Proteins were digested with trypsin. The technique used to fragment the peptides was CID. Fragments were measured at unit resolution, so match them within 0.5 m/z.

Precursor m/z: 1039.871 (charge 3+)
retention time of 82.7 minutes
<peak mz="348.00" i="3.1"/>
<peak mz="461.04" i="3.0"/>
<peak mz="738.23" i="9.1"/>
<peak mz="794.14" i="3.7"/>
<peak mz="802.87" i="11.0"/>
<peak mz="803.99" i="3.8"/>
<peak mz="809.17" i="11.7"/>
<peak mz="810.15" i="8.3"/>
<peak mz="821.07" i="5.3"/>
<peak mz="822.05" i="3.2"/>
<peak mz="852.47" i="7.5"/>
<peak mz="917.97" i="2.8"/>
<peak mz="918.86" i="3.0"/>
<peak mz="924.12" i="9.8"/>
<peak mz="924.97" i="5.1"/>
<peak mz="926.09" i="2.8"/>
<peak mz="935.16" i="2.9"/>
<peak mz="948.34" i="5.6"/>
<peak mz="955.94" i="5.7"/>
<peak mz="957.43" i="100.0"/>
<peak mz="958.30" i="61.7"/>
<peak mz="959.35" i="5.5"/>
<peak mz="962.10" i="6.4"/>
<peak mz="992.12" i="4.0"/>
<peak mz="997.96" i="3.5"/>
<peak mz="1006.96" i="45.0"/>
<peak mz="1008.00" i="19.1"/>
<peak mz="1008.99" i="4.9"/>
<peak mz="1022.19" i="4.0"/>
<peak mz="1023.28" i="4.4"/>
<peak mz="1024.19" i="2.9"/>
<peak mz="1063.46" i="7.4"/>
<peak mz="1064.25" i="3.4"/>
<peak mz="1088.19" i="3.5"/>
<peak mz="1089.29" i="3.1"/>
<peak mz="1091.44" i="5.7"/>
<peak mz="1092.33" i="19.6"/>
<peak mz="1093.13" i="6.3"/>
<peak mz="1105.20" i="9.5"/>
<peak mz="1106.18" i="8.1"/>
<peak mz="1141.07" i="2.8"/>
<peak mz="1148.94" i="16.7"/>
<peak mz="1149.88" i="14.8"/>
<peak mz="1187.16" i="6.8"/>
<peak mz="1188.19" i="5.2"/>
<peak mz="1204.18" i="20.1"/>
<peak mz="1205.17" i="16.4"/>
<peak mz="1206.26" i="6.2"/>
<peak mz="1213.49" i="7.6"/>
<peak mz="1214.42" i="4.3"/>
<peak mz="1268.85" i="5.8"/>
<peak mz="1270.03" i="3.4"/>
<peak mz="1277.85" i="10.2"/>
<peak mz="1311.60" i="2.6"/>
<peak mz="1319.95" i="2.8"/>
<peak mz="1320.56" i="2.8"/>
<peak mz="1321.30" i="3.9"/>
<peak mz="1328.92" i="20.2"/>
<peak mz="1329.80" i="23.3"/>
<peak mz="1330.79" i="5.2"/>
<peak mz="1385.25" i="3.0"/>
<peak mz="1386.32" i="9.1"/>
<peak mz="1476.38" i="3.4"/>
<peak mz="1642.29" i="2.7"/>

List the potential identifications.
YAIICQENGLVPIVEPEILVDGPHDIDR - 99%

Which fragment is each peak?
809.17 is y7, 924.12 is y8 +D, 1023.28 is y9 +V, 738.23 is y13(2+), 802.87 is y14(2+) +E, 852.47 is y15(2+) +V, 957.43 is y17(2+) +PI, 1006.96 is y18(2+) +V, 1063.46 is y19(2+) +L, 1092.33 is y20(2+) +G, 1148.94 is y21(2+) +N, 1213.49 is y22(2+) +E, 1277.85 is y23(2+) +Q, 1328.92 is y24(2+) +C, 348.00 is b3 +YAI, 461.04 is b4 +I, 821.07 is b7 +CQE, 935.16 is b8 +N, 992.12 is b9 +G, 1105.20 is b10 +L, 1204.18 is b11 +V, 822.05 is b7 M+1, 924.97 is y8 M+1, 1024.19 is y9 M+1, 1106.18 is b10 M+1, 1205.17 is b11 M+1

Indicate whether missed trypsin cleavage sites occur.
Missed cleavages: none.

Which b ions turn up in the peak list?
b3, b4, b7, b8, b9, b10 and b11.

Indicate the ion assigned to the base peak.
The annotation at m/z 957.43 is y17(2+), which stands for the last 17 residues (PIVEPEILVDGPHDIDR), charge 2+.